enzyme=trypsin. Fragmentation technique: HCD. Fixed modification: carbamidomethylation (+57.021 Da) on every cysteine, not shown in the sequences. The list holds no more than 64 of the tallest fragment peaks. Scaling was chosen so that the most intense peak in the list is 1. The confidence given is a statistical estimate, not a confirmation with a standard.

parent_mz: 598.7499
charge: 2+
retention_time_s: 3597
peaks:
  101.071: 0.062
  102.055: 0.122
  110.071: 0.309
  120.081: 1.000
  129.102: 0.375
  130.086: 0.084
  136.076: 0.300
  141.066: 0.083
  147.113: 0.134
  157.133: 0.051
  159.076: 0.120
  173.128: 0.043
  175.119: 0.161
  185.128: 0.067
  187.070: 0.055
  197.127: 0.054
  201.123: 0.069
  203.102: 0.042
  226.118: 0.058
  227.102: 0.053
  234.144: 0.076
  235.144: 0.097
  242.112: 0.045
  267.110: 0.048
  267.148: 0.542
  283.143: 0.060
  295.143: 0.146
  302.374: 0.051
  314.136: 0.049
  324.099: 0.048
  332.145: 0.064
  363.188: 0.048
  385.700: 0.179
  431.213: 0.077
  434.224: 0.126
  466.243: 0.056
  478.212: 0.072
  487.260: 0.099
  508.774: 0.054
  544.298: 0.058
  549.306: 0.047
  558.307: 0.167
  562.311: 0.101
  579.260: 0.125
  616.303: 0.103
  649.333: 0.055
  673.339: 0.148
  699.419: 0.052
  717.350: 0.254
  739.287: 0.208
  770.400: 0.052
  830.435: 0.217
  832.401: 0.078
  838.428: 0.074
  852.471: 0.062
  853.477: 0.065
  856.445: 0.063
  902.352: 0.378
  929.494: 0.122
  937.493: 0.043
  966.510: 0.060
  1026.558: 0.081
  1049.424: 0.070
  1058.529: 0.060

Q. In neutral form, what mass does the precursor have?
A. 1195.485 Da, from (m/z − 1.00728) × 2.

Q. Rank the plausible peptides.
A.
1. FFYCTDESK: very high

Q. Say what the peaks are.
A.
  147.113 y1
  234.144 y2
  363.188 y3
  478.212 y4
  579.260 y5
  739.287 y6
  902.352 y7
  1049.424 y8
  295.143 b2
  129.102 y1-H2O
  130.086 y1-NH3
  267.148 a2
  324.099 int(YC)
  102.055 imm E
  120.081 imm F
  136.076 imm Y

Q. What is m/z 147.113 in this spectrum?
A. The annotation at m/z 147.113 is y1, which stands for the last residue (K), charge 1+.

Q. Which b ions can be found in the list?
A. b2.